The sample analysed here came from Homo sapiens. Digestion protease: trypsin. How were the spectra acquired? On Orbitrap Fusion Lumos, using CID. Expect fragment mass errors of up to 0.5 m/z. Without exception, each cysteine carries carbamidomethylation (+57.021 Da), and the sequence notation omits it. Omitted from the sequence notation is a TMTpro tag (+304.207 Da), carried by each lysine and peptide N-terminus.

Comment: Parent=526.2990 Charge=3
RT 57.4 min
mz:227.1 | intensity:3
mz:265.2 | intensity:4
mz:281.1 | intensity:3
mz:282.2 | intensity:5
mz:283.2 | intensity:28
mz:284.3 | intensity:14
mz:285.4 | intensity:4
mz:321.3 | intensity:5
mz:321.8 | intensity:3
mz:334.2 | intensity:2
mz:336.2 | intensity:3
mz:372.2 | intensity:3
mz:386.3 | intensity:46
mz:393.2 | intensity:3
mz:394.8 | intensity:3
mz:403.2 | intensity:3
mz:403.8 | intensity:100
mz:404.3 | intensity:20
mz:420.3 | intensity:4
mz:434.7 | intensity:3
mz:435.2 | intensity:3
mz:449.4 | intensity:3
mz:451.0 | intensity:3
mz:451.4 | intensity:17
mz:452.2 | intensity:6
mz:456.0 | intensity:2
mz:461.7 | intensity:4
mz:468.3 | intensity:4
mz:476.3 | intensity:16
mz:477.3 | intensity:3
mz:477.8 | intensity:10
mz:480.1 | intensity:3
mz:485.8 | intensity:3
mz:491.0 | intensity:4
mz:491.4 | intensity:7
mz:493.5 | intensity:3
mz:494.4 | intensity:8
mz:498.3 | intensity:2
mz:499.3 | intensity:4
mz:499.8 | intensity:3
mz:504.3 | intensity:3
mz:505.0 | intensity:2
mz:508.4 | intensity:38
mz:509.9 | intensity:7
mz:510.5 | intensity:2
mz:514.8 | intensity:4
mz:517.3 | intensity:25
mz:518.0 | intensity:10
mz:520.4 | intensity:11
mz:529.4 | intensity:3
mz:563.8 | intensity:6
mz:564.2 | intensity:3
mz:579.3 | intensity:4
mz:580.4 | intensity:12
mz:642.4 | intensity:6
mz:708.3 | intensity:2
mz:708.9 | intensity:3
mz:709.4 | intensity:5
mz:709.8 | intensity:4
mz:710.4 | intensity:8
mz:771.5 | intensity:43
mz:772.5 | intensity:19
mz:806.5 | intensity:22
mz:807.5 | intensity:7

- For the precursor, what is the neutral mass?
  Take the m/z, subtract 1.00728, multiply what remains by 3, and you get 1575.875 Da.

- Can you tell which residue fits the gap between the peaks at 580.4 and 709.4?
  The step is 129.0; glutamate (E) has residue mass 129.0 and matches it.

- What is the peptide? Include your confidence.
  SHLEPEEK 99%

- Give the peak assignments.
  386.3  b4++
403.8  y4++
451.4  y1
452.2  y1 13C
520.4  prec-H2O+++
563.8  b7++
580.4  y2
642.4  b3
709.4  y3
771.5  b4
772.5  b4 13C
806.5  y4
807.5  y4 13C

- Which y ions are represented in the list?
  y1, y2, y3 and y4.

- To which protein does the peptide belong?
  HIRA-interacting protein 3 (HIRIP3, Q9BW71), residues 40 to 47.